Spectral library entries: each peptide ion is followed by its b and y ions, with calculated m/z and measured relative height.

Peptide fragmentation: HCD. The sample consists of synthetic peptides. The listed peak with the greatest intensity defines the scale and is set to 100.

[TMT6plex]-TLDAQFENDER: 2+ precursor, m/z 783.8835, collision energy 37
175.119,37 y_1
304.162,100 y_2
331.218,23 b_1
419.188,3 y_3
444.302,10 b_2
533.231,11 y_4
559.329,56 b_3
630.366,17 b_4
662.274,3 y_5
758.425,30 b_5
809.342,5 y_6
905.493,9 b_6
937.401,3 y_7
1008.438,40 y_8
1034.536,7 b_7
1123.465,9 y_9
1148.578,3 b_8
1236.549,8 y_10
1263.605,13 b_9
1392.648,5 b_10

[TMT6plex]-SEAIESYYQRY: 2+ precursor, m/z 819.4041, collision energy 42
182.081,8 y_1
317.202,29 b_1
338.182,9 y_2
446.245,72 b_2
466.241,12 y_3
517.282,100 b_3
629.304,12 y_4
630.366,65 b_4
759.409,70 b_5
792.367,7 y_5
846.441,60 b_6
879.400,23 y_6
1008.442,5 y_7
1009.504,14 b_7
1121.526,4 y_8
1172.567,2 b_8
1192.563,9 y_9
1300.626,8 b_9
1321.606,11 y_10

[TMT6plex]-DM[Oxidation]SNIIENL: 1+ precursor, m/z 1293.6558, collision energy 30
345.197,36 b_1
488.271,1 y_4
492.233,16 b_2
579.265,13 b_3
693.307,52 b_4
806.392,100 b_5
919.476,88 b_6
949.466,2 y_8
1048.518,57 b_7
1162.561,35 b_8

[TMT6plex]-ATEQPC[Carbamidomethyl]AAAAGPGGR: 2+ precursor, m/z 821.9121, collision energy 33
175.119,16 y_1
232.140,3 y_2
289.162,2 y_3
301.207,64 b_1
386.215,17 y_4
402.255,31 b_2
443.236,24 y_5
492.738,3 y_11++
514.273,17 y_6
531.298,77 b_3
585.310,14 y_7
656.347,12 y_8
659.356,100 b_4
727.385,8 y_9
756.409,2 b_5
887.415,6 y_10
916.440,5 b_6
984.468,74 y_11
987.477,8 b_7
1058.514,11 b_8
1112.527,22 y_12
1129.551,12 b_9
1200.588,13 b_10
1241.569,10 y_13
1257.609,8 b_11
1342.617,16 y_14
1468.705,3 b_14

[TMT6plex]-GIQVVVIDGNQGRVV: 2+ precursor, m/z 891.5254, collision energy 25
287.192,7 b_1
400.276,14 b_2
528.334,13 b_3
627.403,19 b_4
726.471,19 b_5
729.400,100 y_7
783.452,13 b_13++
825.540,14 b_6
832.986,18 b_14++
844.427,10 y_8
938.624,14 b_7
957.511,9 y_9
1053.651,56 b_8
1056.580,11 y_10
1155.648,10 y_11
1254.716,4 y_12
1382.775,7 y_13

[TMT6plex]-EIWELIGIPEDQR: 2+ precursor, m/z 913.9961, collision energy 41
175.119,19 y_1
303.178,100 y_2
359.213,67 b_1
418.204,6 y_3
472.297,34 b_2
644.300,14 y_5
658.376,18 b_3
757.384,2 y_6
787.419,47 b_4
814.405,9 y_7
900.503,23 b_5
927.489,6 y_8
1013.587,6 b_6
1040.573,6 y_9
1070.608,11 b_7
1169.616,4 y_10
1355.695,5 y_11
1468.779,3 y_12

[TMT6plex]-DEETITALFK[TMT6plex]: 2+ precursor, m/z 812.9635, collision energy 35
345.197,71 b_1
376.276,100 y_1
474.240,55 b_2
523.344,97 y_2
603.282,78 b_3
636.428,60 y_3
704.330,96 b_4
707.465,52 y_4
808.513,89 y_5
817.414,70 b_5
918.462,63 b_6
921.597,29 y_6
989.499,75 b_7
1022.645,33 y_7
1102.583,66 b_8
1151.687,20 y_8
1249.651,20 b_9
1280.730,17 y_9

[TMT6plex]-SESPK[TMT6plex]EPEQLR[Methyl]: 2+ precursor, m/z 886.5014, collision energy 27
189.135,75 y_1
317.202,16 b_1
430.277,39 y_3
446.245,42 b_2
533.277,45 b_3
620.367,47 y_8++
656.373,100 y_5
663.883,80 y_9++
728.404,20 y_10++
735.896,16 b_9++
785.415,19 y_6
792.438,29 b_10++
1116.630,85 b_6
1239.726,24 y_8
1326.758,33 y_9
1342.725,34 b_8
1583.868,27 b_10

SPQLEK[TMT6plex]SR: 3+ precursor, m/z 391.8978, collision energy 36
175.119,34 y_1
185.092,11 b_2
262.151,9 y_2
310.208,24 y_3++
313.151,1 b_3
374.729,32 y_4++
431.271,100 y_5++
456.771,3 b_6++
495.301,87 y_6++
500.287,2 b_7++
543.827,10 y_7++
619.409,2 y_3
748.451,2 y_4
861.536,1 y_5

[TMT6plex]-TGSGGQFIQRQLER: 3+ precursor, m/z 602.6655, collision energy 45
175.119,100 y_1
304.162,13 y_2
331.218,13 b_1
388.239,12 b_2
417.246,12 y_3
475.271,23 b_3
532.293,40 b_4
545.304,24 y_4
589.314,51 b_5
609.341,2 y_9++
631.346,6 b_10++
637.852,1 y_10++
666.363,3 y_11++
695.375,3 b_11++
709.879,2 y_12++
717.373,71 b_6
738.389,6 y_13++
816.439,3 b_13++
829.464,1 y_6
864.441,19 b_7
977.525,4 b_8
1089.616,1 y_8
1105.584,4 b_9
1217.675,1 y_9
1274.696,2 y_10

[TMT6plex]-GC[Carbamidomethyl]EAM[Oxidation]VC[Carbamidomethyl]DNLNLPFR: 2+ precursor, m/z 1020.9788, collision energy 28
175.119,22 y_1
287.192,10 b_1
419.240,48 y_3
447.222,16 b_2
532.324,13 y_4
576.265,37 b_3
646.367,10 y_5
647.302,26 b_4
759.451,7 y_6
794.337,13 b_5
873.494,100 y_7
893.406,16 b_6
988.521,19 y_8
1148.552,12 y_9
1168.463,24 b_8
1247.620,7 y_10
1465.693,5 y_12

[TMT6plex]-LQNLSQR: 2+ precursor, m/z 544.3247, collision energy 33
175.119,100 y_1
303.178,6 y_2
343.254,33 b_1
390.210,8 y_3
471.313,19 b_2
503.294,5 y_4
585.356,55 b_3
617.337,13 y_5
698.440,36 b_4
745.395,38 y_6
785.472,40 b_5
913.530,23 b_6

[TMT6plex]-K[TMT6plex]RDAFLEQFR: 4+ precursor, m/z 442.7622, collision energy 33
175.119,47 y_1
248.515,5 b_2+++
286.857,100 b_3+++
310.536,21 b_4+++
322.187,32 y_2
359.559,32 b_5+++
397.253,32 b_6+++
429.782,11 b_3++
440.268,84 b_7+++
450.246,79 y_3
465.300,11 b_4++
482.954,26 b_8+++
531.977,16 b_9+++
538.834,37 b_5++
579.289,79 y_4
595.377,16 b_6++
659.898,37 b_7++
692.373,32 y_5
723.927,16 b_8++
839.441,5 y_6
910.478,16 y_7

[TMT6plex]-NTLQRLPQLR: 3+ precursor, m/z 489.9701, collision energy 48
175.119,86 y_1
257.161,7 y_4++
288.203,13 y_2
344.213,49 b_1
391.753,2 y_6++
416.262,16 y_3
421.756,55 b_5++
445.261,100 b_2
455.783,3 y_7++
478.298,13 b_6++
512.325,6 y_8++
513.314,83 y_4
526.824,3 b_7++
558.345,39 b_3
562.849,2 y_9++
590.854,6 b_8++
626.398,22 y_5
686.403,16 b_4